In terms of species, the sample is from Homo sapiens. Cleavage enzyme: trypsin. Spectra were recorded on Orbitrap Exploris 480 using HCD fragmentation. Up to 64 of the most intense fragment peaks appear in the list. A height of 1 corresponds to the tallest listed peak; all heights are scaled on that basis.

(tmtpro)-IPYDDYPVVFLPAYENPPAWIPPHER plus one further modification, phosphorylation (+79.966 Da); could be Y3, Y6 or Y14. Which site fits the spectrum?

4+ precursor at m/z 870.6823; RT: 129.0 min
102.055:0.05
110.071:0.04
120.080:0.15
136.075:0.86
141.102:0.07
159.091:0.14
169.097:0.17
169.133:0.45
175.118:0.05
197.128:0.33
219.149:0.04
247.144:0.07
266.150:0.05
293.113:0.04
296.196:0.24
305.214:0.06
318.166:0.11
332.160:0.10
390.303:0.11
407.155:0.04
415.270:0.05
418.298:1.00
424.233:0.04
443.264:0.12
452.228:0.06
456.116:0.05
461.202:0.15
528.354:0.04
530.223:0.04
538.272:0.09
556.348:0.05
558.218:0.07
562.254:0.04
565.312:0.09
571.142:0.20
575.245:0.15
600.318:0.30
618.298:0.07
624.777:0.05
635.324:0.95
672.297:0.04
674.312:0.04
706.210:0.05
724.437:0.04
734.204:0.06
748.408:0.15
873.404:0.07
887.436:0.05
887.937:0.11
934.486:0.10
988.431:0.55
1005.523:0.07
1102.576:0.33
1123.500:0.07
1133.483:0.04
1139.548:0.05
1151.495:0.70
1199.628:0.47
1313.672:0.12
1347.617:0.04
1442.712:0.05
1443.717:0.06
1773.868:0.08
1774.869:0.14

Y3 bears the modification, and the peptide is (tmtpro)-IPY(ph)DDYPVVFLPAYENPPAWIPPHER. Ion evidence (b4 at 873.404 and b5 at 988.431) fits Y3, not Y6. Putting the modification on Y3 matches b5 at 988.431, b6 at 1151.495 and y15 at 1773.868; putting it on Y14 does not.

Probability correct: 0.99
Interpreted peaks: 102.055 Imm-E, 110.071 Imm-H, 120.080 Imm-F, 136.075 Imm-Y, 141.102 int PA-CO, 159.091 Imm-W, 169.097 int PA, 169.133 int PV-CO, 175.118 y1, 197.128 int PV, 219.149 int VF-CO, 247.144 int VF, 266.150 int PPA, 293.113 int YE, 296.196 int PVV, 305.214 cleaved tag, 318.166 y5++, 332.160 int PAY, 390.303 a1, 407.155 int YEN, 418.298 b1, 443.264 int PVVF, 452.228 int PPAW, 456.116 int PY(ph)D, 461.202 int PAYE, 538.272 y4, 556.348 int PVVFL, 565.312 int PPAWI, 571.142 int PY(ph)DD, 575.245 int PAYEN, 600.318 y10++, 618.298 y5-NH3, 635.324 y5, 672.297 int PAYENP, 734.204 int PY(ph)DDY, 748.408 y6, 873.404 b4, 887.436 y15++, 934.486 y7, 988.431 b5, 1005.523 y8, 1102.576 y9, 1123.500 a6, 1133.483 b6-H2O, 1151.495 b6, 1199.628 y10, 1313.672 y11, 1347.617 b8, 1442.712 y12, 1443.717 y12 M+1, 1773.868 y15, 1774.869 y15 M+1